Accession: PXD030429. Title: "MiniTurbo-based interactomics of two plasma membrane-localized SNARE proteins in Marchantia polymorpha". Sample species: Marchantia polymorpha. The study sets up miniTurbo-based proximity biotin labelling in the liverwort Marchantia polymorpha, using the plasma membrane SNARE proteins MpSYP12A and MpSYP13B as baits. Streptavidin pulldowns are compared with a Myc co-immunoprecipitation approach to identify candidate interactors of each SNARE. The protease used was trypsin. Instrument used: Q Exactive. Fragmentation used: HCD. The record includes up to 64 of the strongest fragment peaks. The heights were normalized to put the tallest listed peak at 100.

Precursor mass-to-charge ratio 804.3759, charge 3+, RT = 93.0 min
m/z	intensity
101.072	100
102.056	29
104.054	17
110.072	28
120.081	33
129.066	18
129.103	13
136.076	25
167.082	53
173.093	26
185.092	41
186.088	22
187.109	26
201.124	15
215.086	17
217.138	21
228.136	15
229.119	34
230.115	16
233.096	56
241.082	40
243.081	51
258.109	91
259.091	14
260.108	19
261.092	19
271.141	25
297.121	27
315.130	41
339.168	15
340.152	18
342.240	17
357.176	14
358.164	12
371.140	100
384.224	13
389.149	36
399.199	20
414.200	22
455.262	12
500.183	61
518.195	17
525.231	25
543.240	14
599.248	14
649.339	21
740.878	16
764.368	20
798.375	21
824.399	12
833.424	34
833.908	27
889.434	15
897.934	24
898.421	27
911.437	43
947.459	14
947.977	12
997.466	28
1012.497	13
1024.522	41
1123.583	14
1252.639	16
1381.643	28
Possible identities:
* EMQEVEGQVEEVLFDHLHATA - confident, 99%
Modifications: none
Formula: C104H159N27O37S
Calculated monoisotopic mass: 2410.1111 Da
Backbone bonds with an ion: 13 of 20
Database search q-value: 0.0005
Protein match: mitochondrial processing peptidase (AXG93_3873s1270, A0A176VI01)
Species: Marchantia polymorpha
Cleavage: one end was not made by the enzyme
Stretches of unproven order: E1-M2, G7-Q8, V9-E10, H16-L17, H18-A21
Explained peaks: Imm-Q (101.072), a1 (102.056), Imm-M (104.054), Imm-H (110.072), Imm-F (120.081), y2-H2O (173.093), int(GQ) (186.088), int(EV-CO) (201.124), int(QV) (228.136), int(EV) (229.119), int(QE-CO) (230.115), a2 (233.096), int(EE-H2O) (241.082), b2-H2O (243.081), int(QE) (258.109), int(EE) (259.091), int(MQ) (260.108), b2 (261.092), int(EGQ-H2O) (297.121), int(EGQ) (315.130), int(QEV-H2O) (339.168), int(EVE-H2O) (340.152), int(QEV) (357.176), int(EVE) (358.164), b3-H2O (371.140), b3 (389.149), y4 (399.199), int(VEGQ) (414.200), b4-H2O (500.183), b4 (518.195), b5-H2O (599.248), y6 (649.339), y13(2+) (740.878), y7 (764.368), precursor-H2O(3+) (798.375), y15-H2O(2+) (824.399), y15(2+) (833.424), y16-NH3(2+) (889.434), y16(2+) (897.934), y8 (911.437), y17(2+) (947.459), y9 (1024.522), y10 (1123.583), y11 (1252.639)